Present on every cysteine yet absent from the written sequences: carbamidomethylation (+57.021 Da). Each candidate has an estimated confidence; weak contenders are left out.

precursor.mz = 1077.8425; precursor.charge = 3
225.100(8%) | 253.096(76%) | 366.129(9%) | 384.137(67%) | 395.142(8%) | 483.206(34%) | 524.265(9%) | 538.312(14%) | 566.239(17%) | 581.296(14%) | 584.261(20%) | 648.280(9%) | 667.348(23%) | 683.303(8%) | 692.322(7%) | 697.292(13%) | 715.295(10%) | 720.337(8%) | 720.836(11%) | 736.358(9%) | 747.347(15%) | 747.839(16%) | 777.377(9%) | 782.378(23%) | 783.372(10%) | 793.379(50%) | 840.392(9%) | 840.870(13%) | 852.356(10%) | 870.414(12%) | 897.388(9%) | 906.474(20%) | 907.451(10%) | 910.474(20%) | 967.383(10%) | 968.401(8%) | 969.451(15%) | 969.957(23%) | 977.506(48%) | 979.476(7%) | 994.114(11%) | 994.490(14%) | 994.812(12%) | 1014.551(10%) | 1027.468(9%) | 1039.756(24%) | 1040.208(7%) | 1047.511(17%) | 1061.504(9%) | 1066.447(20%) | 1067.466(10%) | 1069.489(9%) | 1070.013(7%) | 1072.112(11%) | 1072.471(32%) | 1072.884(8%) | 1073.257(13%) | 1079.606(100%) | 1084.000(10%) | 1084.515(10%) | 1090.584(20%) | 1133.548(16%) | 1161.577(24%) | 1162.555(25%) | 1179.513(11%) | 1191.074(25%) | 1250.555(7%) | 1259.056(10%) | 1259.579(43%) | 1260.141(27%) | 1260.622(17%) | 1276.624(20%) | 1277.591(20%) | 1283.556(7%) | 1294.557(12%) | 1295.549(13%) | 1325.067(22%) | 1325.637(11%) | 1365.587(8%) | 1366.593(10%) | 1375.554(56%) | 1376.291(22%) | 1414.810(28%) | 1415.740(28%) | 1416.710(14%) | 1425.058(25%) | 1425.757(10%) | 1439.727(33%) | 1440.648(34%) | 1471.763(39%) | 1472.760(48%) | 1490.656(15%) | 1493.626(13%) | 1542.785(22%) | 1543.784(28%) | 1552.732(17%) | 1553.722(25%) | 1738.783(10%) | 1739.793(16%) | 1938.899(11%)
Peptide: DHMVTMHDVLDAQWLYDNHKDESYLR 0.99
Precursor error: +15.7 ppm
Explained intensity: 37%
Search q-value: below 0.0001
Organism: Homo sapiens
Ion assignments:
253.096 → b2
384.137 → b3
1259.579 → y10-NH3
483.206 → b4
1553.722 → y12 13C
1161.577 → y9
667.348 → y5
782.378 → y6
969.957 → y15++ 13C
910.474 → y7
1066.447 → b9
1276.624 → y10
584.261 → b5
566.239 → b5-H2O
1552.732 → y12
1047.511 → y8
747.347 → b13++
969.451 → y15++
581.296 → y9++
538.312 → y4
697.292 → b6-H2O
1493.626 → b13
1294.557 → b11
720.836 → y11++ 13C
1179.513 → b10
1938.899 → b16-NH3
1084.000 → b18-H2O++
715.295 → b6
967.383 → b8
1366.593 → b12 13C
852.356 → b7
366.129 → b3-H2O
524.265 → y8++
1027.468 → b17-NH3++
683.303 → b12++
225.100 → a2
720.337 → y11++
1365.587 → b12

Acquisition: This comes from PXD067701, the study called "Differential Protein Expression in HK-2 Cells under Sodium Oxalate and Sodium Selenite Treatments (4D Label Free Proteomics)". The sample derives from Homo sapiens. Sample details: strain: HK-2; material: cells. The sample was digested using trypsin. Instrument: Q Exactive (fragmentation by HCD).